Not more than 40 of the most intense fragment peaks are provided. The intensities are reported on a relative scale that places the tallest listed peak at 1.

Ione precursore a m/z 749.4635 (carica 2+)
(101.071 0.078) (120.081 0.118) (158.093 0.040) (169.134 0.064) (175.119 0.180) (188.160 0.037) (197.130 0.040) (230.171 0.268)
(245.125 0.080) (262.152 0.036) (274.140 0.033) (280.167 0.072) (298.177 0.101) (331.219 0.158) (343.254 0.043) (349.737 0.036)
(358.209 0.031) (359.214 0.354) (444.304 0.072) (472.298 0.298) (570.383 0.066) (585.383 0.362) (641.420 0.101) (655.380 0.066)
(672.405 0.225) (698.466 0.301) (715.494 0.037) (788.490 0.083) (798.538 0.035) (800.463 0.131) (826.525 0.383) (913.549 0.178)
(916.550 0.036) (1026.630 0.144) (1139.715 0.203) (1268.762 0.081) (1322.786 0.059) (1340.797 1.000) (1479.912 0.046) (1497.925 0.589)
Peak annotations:
Imm-Q	101.07
y_1-NH3	158.09
internal PV-CO	169.13
y_1	175.12
internal PV	197.13
cleaved tag	230.17
y_2-NH3	245.13
y_2	262.15
internal PVT-H2O	280.17
internal PVT	298.18
a_1	331.22
y_3-NH3	358.21
b_1	359.21
a_2	444.30
b_2	472.30
b_3	585.38
y_6-NH3	655.38
y_6	672.41
b_4	698.47
y_7	800.46
b_5	826.53
y_8	913.55
y_9	1026.63
y_10	1139.72
precursor	1497.93
Best candidate: [TMT6plex]-ELLLQPVTISR (confidence 0.99)
Mods: a TMT 6/10/11-plex tag on the N-terminus; Error: -0.3 ppm; Share of listed intensity explained: 71%; Cleavages seen: 7 of 10; Protein: Actin-related protein 2/3 complex subunit 4 (Arpc4, P59999); Protein positions: 45-55; Species: Mus musculus; Order not fixed by the main ion series: P6-I9

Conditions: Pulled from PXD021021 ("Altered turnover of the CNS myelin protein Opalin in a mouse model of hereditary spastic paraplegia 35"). The sample is from Mus musculus. Conditions of this sample: material: brain myelin; mixed conditions: wild type and FA2H knockout at 6, 13 and 17 months. The peptides come from proteins digested with trypsin. The mass spectrometer was LTQ Orbitrap Velos. Processing: isotope clusters collapsed and converted to charge 1; other peaks left as measured.